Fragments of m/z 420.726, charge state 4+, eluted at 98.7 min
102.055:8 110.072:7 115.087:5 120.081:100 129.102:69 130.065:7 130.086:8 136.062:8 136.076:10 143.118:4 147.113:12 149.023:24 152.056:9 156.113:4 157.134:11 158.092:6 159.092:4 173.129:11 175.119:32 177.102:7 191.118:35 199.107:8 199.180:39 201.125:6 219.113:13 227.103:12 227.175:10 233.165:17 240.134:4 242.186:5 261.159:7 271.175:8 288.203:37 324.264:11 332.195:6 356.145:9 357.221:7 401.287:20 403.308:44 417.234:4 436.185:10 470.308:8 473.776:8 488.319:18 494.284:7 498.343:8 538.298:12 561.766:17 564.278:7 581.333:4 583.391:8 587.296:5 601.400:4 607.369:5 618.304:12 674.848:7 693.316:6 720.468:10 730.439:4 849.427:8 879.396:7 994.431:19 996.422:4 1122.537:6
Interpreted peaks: 147.113 y1 | 436.185 y3 | 564.278 y4 | 693.316 y5 | 879.396 y6 | 994.431 y7 | 1122.537 y8 | 561.766 y8^2 | 618.304 y9^2 | 674.848 y10^2 | 332.195 b3 | 494.284 b8^2 | 129.102 y1-H2O | 130.086 y1-NH3 | 157.134 a2 | 102.055 immonium E | 120.081 immonium F | 159.092 immonium W
Best candidate: LAFLLKDWEKC(cam)EK - near certain, 99%
Modified residues: carbamidomethylation on C11 | Formula: C78H122N18O21S | Calculated mass: 1678.8753 Da | Explained intensity: 37% | Bond coverage: 9 of 12 | Taxon: Homo sapiens | Observed mass: 1678.875 Da

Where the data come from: Taxonomy: Homo sapiens. Recorded for this sample: material: peripheral blood mononuclear cells; treatment: inflammatory stimulation plus dexamethasone; extract: nuclear proteins; method: Q Exactive LC-MS/MS. The enzyme used for digestion was trypsin. Peptide fragmentation: HCD.